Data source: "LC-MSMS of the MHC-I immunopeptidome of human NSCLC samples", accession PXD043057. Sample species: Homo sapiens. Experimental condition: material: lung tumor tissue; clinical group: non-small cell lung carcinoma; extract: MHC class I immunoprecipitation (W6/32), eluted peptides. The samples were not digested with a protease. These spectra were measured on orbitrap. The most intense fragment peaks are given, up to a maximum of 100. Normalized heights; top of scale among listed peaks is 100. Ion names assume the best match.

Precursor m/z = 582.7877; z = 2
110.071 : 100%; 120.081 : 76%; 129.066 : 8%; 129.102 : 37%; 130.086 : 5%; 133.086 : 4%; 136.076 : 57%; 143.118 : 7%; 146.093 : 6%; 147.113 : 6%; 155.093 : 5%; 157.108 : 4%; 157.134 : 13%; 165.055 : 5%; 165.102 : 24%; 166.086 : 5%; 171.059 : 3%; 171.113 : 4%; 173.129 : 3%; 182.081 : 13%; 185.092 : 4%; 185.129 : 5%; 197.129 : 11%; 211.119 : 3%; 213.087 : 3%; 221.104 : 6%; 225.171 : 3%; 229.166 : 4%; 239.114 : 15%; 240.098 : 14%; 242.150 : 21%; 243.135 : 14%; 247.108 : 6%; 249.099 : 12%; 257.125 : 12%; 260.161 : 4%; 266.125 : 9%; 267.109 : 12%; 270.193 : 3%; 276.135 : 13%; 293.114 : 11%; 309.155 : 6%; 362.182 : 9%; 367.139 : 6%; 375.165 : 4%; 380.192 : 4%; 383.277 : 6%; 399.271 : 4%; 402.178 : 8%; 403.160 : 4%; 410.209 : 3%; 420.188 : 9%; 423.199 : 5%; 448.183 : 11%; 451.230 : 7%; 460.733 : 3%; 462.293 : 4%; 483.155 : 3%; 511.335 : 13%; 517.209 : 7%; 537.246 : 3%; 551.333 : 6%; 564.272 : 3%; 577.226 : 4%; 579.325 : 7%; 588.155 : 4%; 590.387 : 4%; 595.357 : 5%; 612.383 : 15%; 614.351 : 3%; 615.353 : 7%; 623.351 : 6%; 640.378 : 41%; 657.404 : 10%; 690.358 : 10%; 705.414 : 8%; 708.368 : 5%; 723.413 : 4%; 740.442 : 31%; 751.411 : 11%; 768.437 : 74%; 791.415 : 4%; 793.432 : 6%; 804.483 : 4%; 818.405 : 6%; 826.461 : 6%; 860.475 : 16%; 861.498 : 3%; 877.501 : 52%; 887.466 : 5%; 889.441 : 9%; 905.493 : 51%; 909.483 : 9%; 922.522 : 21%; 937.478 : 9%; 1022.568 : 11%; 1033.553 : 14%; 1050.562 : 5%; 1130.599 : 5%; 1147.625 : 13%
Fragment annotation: 110.071 immonium H, 120.081 immonium F, 136.076 immonium Y, 182.081 y1, 276.135 b2, 293.114 y2-H2O, 362.182 internal LEH-H2O, 380.192 internal LEH, 448.183 y3, 577.226 y4, 818.405 y6, 889.441 y7
Best hit: FQAKLEHEY
Certainty: 0.98
Elemental formula: C54H77N13O16
Precursor mass error: -0.2 ppm
Bond coverage: 5 of 8
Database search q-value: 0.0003
Order not fixed by the main ion series: F1-Q2, K4-L5, H7-E8